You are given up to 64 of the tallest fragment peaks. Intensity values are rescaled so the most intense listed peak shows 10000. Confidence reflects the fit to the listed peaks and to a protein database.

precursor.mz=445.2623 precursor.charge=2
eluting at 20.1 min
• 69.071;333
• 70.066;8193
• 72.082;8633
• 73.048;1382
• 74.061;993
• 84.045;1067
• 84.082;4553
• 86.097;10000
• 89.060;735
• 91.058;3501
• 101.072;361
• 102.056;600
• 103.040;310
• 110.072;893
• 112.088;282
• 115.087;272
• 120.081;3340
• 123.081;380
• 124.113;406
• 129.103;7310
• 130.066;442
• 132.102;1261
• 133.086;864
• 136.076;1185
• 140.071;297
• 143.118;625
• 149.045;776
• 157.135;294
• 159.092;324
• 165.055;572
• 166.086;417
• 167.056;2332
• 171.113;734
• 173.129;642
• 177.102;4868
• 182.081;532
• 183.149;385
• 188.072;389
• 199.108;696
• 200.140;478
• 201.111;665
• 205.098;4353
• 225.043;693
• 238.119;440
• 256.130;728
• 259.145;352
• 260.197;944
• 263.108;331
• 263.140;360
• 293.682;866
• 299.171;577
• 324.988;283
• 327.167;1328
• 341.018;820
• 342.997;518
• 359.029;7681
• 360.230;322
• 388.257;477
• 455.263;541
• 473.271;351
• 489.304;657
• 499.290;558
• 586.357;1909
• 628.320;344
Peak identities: 132.10 -> y1 +L, 260.20 -> y2 +K, 388.26 -> y4 +GA, 489.30 -> y5 +T, 586.36 -> y6 +P, 293.68 -> y6++, 205.10 -> b2 +GF, 177.10 -> a2, 171.11 -> internal-PT-CO, 199.11 -> internal-PT, 200.14 -> internal-AK, 238.12 -> internal-PTG-H2O, 256.13 -> internal-PTG, 327.17 -> internal-PTGA, 455.26 -> internal-PTGAK, 70.07 -> P immonium, 72.08 -> V immonium, 74.06 -> T immonium, 84.08 -> K-NH3 immonium, 86.10 -> L/I immonium, 120.08 -> F immonium
Candidates, best first:
1) GFVPTGAKL (prob. 0.90)
Formula: C42H68N10O11
Precursor error: +3.5 ppm
Explained intensity: 57%
Backbone bonds with an ion: 6 of 8
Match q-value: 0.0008
Species: Nitrospira moscoviensis
Cleavage: one end was not made by the enzyme
Order not fixed by the main ion series: G1-F2, G6-A7

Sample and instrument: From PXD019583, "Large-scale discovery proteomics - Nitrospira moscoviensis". The sample originates from Nitrospira moscoviensis. Conditions of this sample: strain: M-1; genome: NZ_CP011801.1; material: cells; medium: NOB mineral salts medium with nitrite; setting: membrane bioreactor, steady state; extract: membrane protein fraction (DDM solubilised). Peptides were produced with chymotrypsin as the protease. Instrument = Q Exactive.